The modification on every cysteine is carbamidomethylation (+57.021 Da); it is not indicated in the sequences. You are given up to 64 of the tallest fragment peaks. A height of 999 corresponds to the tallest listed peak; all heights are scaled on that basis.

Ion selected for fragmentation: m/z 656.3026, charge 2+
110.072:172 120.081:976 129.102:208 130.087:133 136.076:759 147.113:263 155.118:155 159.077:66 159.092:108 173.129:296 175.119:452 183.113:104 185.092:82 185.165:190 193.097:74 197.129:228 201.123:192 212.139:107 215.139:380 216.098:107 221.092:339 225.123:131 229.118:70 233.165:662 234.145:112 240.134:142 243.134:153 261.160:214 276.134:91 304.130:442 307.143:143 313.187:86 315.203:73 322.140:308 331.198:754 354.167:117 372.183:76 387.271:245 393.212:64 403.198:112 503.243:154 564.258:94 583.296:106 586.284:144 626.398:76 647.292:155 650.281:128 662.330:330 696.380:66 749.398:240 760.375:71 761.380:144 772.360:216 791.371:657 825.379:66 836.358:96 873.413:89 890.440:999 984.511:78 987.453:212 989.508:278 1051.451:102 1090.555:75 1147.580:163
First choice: IFNTWM(+15.99)GDPSK, very high
Mods: oxidation on M6
Formula: C59H86N14O18S
Calculated mass: 1310.5965 Da
Error: -4.5 ppm
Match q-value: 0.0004
Residues whose order the peaks leave open: I1-F2, N3-T4, G7-D8
Peaks accounted for: {"imm(F)": 120.08, "y1-18": 129.10, "y1-17": 130.09, "y1": 147.11, "imm(W)": 159.09, "a2": 233.17, "y2": 234.15, "b2": 261.16, "y3-18": 313.19, "y3": 331.20, "y5": 503.24, "y6-64": 586.28, "y6": 650.28, "b5": 662.33, "y7-64": 772.36, "y7": 836.36, "y8-64": 873.41, "y9-64": 987.45, "y9": 1051.45}

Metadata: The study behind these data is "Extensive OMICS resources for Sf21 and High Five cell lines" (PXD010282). The study's record names Spodoptera frugiperda and Trichoplusia ni. Experimental condition: strain: Sf21; material: cells; extract: tryptic peptides, high pH reversed-phase prefractionated; method: MaxQuant Andromeda peak list, HCD FTMS. The protease here was trypsin. Multiply charged fragments may be listed at their singly charged m/z, since the data were charge-deconvoluted.